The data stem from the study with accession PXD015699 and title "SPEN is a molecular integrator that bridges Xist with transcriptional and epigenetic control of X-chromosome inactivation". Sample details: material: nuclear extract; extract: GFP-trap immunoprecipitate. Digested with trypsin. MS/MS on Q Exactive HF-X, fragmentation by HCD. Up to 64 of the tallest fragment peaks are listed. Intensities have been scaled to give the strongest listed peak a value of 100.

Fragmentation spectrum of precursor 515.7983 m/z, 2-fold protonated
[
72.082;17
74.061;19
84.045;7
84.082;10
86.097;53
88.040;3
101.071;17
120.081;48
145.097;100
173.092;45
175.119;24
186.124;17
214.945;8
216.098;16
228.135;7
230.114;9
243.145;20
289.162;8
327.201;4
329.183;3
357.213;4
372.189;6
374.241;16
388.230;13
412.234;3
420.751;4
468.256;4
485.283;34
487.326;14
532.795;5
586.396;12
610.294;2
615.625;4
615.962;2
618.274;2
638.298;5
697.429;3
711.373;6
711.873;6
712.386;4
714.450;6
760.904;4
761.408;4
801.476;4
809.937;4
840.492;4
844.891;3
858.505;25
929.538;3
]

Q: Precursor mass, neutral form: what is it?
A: 1029.582 Da, where the mass equals 2 times (m/z − 1.00728).

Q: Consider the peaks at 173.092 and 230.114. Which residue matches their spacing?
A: The step is 57.022; glycine (G) has residue mass 57.021 and matches it.

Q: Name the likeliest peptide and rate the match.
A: TAGSQVINLK
Certainty: 0.99

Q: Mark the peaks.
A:
374.241,y3
487.326,y4
586.396,y5
714.450,y6
801.476,y7
858.505,y8
929.538,y9
173.092,b2
230.114,b3
357.213,y3-NH3
697.429,y6-NH3
840.492,y8-H2O
420.751,y8-H2O^2
74.061,a1
145.097,a2
216.098,internal-SQ
228.135,internal-QV
327.201,internal-VIN
372.189,internal-GSQV
72.082,Imm-V
84.045,Imm-Q-NH3
84.082,Imm-K-NH3
86.097,Imm-L/I
101.071,Imm-Q

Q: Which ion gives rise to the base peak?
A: Ion a2 is the peak at m/z 145.097: the first 2 residues (TA), charge 1+, minus CO.

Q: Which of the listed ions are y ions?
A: y3, y4, y5, y6, y7, y8 and y9.

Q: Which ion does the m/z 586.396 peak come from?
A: m/z 586.396 = y5; the last 5 residues (VINLK), charge 1+.

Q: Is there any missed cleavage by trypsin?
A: No, none.